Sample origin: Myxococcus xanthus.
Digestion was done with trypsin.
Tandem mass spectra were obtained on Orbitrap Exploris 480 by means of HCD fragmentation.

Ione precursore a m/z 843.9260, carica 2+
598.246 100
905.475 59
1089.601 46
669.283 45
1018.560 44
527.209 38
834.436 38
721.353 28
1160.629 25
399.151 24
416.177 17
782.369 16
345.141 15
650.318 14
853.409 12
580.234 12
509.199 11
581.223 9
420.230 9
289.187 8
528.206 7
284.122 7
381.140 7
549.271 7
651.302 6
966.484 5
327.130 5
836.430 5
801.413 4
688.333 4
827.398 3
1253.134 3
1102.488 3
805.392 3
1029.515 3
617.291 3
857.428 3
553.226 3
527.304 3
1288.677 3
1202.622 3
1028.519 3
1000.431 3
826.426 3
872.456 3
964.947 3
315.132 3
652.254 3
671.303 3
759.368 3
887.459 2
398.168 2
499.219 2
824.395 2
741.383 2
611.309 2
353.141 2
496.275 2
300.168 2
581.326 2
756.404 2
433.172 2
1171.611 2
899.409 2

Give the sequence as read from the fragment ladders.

The precursor has m/z 843.9260 and charge 2+, which gives a neutral mass of 1685.837 Da.

y series, read from the C-terminus, beginning at water plus a proton (19.018):
y 289.187: +270.169 = an unresolved gap
y 420.230: +131.043 = M
y 549.271: +129.041 = E
y 650.318: +101.047 = T
y 721.353: +71.035 = A
y 834.436: +113.083 = L/I
y 905.475: +71.039 = A
y 1018.560: +113.085 = L/I
y 1089.601: +71.041 = A
y 1160.629: +71.028 = A
y 1288.677: +128.048 = Q
Last y -> MH+ (whole peptide): 398.17 = an unresolved gap

The b series goes from the N-terminus, and its starting value is a proton (1.007):
b 284.122: +283.115 = a gap, perhaps P + W
b 399.151: +115.029 = D
b 527.209: +128.058 = Q
b 598.246: +71.037 = A
b 669.283: +71.037 = A
b 782.369: +113.086 = L/I
b 853.409: +71.040 = A
b 966.484: +113.075 = L/I

What the steps support is {283.115}DQAALALATEM{270.169}; they leave the rest open. L is written for L/I.

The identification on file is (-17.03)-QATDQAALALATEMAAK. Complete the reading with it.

(-17.03)-QAT weighs 283.117, for the gap of 283.115.
AAK weighs 270.169, for the gap of 270.169.
Whole peptide: calculated 1685.829 Da, measured 1685.837.

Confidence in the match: 90%
Assigned peaks: 289.187 y3, 420.230 y4, 549.271 y5, 650.318 y6, 721.353 y7, 834.436 y8, 905.475 y9, 1018.560 y10, 1089.601 y11, 1160.629 y12, 1288.677 y13, 284.122 b3, 399.151 b4, 527.209 b5, 598.246 b6, 669.283 b7, 782.369 b8, 853.409 b9, 966.484 b10, 887.459 y9-H2O, 381.140 b4-H2O, 509.199 b5-H2O, 580.234 b6-H2O, 581.223 b6-NH3, 652.254 b7-NH3, 315.132 int. DQA, 327.130 int. TDQ-H2O, 345.141 int. TDQ, 416.177 int. ATDQ, 433.172 int. ATEM